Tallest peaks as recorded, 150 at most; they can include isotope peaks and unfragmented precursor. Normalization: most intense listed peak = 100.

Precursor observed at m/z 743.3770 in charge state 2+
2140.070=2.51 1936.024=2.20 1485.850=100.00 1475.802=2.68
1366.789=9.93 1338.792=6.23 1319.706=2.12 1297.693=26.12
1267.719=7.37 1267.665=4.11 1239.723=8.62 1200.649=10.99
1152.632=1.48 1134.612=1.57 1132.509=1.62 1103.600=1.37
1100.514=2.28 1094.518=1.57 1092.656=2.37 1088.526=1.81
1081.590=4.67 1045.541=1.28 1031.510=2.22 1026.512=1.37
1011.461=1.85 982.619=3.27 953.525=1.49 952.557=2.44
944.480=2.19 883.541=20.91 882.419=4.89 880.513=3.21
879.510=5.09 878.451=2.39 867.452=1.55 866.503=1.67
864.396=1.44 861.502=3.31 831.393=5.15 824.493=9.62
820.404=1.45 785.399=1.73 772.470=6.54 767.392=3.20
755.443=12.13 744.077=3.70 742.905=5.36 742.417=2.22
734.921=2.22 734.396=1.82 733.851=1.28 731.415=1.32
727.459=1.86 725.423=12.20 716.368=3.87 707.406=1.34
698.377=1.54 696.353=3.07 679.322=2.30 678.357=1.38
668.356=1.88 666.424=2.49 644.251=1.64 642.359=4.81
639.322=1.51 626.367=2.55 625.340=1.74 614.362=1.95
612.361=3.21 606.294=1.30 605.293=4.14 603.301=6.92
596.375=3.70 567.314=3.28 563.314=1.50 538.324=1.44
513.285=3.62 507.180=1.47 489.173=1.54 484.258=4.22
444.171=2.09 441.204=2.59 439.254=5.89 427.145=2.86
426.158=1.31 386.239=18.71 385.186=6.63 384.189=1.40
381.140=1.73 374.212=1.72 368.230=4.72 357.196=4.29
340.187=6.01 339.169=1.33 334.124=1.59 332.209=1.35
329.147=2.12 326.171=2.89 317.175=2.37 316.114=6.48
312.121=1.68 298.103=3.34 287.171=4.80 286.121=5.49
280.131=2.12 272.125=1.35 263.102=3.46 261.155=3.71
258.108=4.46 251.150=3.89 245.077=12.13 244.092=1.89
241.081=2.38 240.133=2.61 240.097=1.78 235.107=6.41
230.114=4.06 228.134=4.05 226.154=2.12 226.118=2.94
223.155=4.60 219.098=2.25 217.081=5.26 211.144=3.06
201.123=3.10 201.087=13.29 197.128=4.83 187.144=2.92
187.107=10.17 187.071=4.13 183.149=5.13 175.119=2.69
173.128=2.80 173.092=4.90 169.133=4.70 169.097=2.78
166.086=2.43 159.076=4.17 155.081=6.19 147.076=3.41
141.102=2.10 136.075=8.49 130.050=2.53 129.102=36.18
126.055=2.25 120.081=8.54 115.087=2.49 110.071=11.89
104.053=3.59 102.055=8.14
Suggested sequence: SAKVPLEVQEADEA [probable, 90%]
Modified residues: none
Molecular formula: C63H104N16O25
Mass error: +2.4 ppm
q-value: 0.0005
Species: Mus musculus
Measured neutral mass: 1484.739 Da
Fragment ions: y2 at 219.098; y3 at 334.124; y10 at 1100.514; b2 at 159.076; b3 at 287.171; b4 at 386.239; b6 at 596.375; b7 at 725.423; b8 at 824.493; b9 at 952.557; b10 at 1081.590; b11 at 1152.632; b12 at 1267.665; y2-H2O at 201.087; y3-H2O at 316.114; y6-H2O at 644.251; b4-H2O at 368.230; b7-H2O at 707.406; b11-H2O at 1134.612; imm(E) at 102.055

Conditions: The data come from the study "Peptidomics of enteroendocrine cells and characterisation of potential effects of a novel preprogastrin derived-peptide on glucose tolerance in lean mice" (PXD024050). Sample: Mus musculus. No enzymatic digestion preceded the measurement of these peptides. Instrument for these spectra: Q Exactive.